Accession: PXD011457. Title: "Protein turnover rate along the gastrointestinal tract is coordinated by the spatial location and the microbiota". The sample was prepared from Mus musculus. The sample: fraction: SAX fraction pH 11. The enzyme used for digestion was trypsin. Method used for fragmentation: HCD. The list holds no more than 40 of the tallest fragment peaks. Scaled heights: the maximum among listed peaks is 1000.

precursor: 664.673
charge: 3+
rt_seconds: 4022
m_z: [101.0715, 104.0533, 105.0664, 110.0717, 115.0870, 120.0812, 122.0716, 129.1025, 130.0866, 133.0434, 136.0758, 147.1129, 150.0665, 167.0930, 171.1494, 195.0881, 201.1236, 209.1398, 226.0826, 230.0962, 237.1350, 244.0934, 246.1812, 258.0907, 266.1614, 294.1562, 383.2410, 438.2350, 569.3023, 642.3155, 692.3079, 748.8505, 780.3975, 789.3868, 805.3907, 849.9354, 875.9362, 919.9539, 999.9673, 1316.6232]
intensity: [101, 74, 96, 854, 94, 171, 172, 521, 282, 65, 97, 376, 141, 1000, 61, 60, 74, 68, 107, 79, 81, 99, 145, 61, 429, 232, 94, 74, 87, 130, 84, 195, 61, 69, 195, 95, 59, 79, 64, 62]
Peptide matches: {"[Carbamidomethyl]-HVETNSC[Carbamidomethyl]DVQRLLHVK": "speculative", "H[Carbamidomethyl]VETNSC[Carbamidomethyl]DVQRLLHVK": "speculative"}
Annotation under the best match: 147.1129: y1; 246.1812: y2; 383.2410: y3; 849.9354: y14^2; 195.0881: b1; 294.1562: b2; 692.3079: b11^2; 748.8505: b12^2; 805.3907: b13^2; 129.1025: y1-H2O; 130.0866: y1-NH3; 167.0930: a1; 266.1614: a2; 209.1398: HV-CO internal; 237.1350: HV internal; 101.0715: imm. Q; 110.0717: imm. H; 133.0434: imm. C(cam)